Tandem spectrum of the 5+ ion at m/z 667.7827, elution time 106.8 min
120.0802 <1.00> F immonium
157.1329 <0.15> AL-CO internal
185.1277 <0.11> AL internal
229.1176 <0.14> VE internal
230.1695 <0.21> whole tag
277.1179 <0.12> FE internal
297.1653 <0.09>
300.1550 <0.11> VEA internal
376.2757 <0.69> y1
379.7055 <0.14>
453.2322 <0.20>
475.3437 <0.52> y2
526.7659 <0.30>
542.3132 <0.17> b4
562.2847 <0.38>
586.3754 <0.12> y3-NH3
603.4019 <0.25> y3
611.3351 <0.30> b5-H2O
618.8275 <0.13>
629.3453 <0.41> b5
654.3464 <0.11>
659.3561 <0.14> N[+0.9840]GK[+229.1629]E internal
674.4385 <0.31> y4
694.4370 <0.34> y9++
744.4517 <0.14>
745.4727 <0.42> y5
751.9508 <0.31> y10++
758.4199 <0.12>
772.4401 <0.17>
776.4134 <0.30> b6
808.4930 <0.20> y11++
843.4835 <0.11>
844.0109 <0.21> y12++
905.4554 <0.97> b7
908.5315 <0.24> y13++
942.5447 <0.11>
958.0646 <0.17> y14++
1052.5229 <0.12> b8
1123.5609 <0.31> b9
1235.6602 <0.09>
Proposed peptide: [+229.1629]-GPGTSFEFALAIVEALN[+0.9840]GK[+229.1629]EVAAQVK[+229.1629] (prob. 0.98)
Modifications: a TMT 6/10/11-plex tag on the N-terminus, deamidation on N17, a TMT 6/10/11-plex tag on K19 and a TMT 6/10/11-plex tag on K26
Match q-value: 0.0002
Protein match: Parkinson disease protein 7 (PARK7, Q99497)
Protein positions: 157-182
Taxon: Homo sapiens
Observed mass: 3333.877 Da

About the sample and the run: The sample was sourced from Homo sapiens. Conditions of this sample: material: cultured cells. Digestion was done with trypsin. Instrument: Orbitrap Fusion Lumos, HCD.